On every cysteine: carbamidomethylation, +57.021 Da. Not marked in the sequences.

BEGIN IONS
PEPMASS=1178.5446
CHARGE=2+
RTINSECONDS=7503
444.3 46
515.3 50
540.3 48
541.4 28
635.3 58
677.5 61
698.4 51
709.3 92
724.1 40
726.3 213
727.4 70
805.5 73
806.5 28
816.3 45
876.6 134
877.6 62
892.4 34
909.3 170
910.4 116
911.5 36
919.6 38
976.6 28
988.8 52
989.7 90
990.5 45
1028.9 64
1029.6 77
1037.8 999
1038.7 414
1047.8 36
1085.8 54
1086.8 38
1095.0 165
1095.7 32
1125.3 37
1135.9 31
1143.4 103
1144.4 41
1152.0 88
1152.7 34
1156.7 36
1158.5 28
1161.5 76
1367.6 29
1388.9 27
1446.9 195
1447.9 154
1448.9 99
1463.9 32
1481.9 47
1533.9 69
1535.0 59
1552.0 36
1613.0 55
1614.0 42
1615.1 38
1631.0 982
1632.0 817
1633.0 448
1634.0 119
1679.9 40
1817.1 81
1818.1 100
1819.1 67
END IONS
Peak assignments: [(677.5, "y_6"), (876.6, "y_8 +AQ"), (989.7, "y_9 +L"), (1446.9, "y_13"), (724.1, "y_13²⁺"), (1631.0, "y_15 +PS"), (1817.1, "y_16 +W"), (909.3, "y_16²⁺"), (1037.8, "y_18²⁺ +PC"), (1095.0, "y_19²⁺ +N"), (1143.4, "y_20²⁺ +P"), (540.3, "b_5"), (726.3, "b_6 +W"), (1367.6, "b_12"), (1552.0, "b_14 +LA"), (1679.9, "b_15 +Q"), (1613.0, "y_15-H2O"), (709.3, "b_6-NH3"), (892.4, "b_8-H2O"), (1463.9, "b_13-NH3"), (698.4, "a_6"), (727.4, "b_6 13C"), (877.6, "y_8 13C"), (1447.9, "y_13 13C"), (1632.0, "y_15 13C"), (1818.1, "y_16 13C")]
Call: APNPCWPSPCSLLAQCSVSPK
Estimated confidence: confident, 99%
Modifications: only the fixed ones
Theoretical neutral mass: 2355.0810 Da
Explained intensity: 64%
Backbone bonds with an ion: 10 of 20
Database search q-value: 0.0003
Taxon: Homo sapiens

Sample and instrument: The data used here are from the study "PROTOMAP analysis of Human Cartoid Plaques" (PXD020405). Taxonomy: Homo sapiens. Sample details: material: carotid atherosclerotic plaque tissue; clinical group: carotid atherosclerosis; method: SDS-PAGE in-gel tryptic digest, label-free LC-MS/MS; fraction: gel band 1. The peptides come from proteins digested with trypsin. Peptide fragmentation: CID. Fragment masses are of low resolution, good to about 0.5 m/z.